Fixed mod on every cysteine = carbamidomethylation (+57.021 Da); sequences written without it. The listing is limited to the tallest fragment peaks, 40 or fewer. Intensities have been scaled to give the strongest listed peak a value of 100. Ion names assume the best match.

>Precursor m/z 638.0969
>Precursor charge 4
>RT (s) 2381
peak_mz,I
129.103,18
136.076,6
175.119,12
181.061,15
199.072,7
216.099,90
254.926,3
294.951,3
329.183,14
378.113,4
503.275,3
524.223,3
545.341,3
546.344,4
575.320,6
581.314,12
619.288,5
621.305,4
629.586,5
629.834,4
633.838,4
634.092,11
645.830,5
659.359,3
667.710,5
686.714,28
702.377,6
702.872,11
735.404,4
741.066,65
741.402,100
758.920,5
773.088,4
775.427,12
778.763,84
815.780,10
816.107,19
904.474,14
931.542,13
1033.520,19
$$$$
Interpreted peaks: y1 at 175.12, y4 at 545.34, y6 at 775.43, y7 at 904.47, y8 at 1033.52, y9^2+ at 581.31, y10^2+ at 645.83, y11^2+ at 702.38, y16^3+ at 667.71, y17^3+ at 686.71, y18^3+ at 741.07, y19^3+ at 778.76, b2 at 216.10, b3 at 329.18, b2-17 at 199.07, prec-17^4+ at 633.84, Imm-Y at 136.08, prec-17^4+ iso1 at 634.09, y18^3+ iso1 at 741.40
Sequence: SQIYGSRQIILEKEETEELKR 99%
Explained intensity: 77% | Bonds covered: 12 of 20 | Protein match: X-ray repair cross-complementing protein 6 (XRCC6, P12956) | Species: Homo sapiens

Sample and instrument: Sample species: Homo sapiens. Cleaved with trypsin. Ions fragmented via HCD.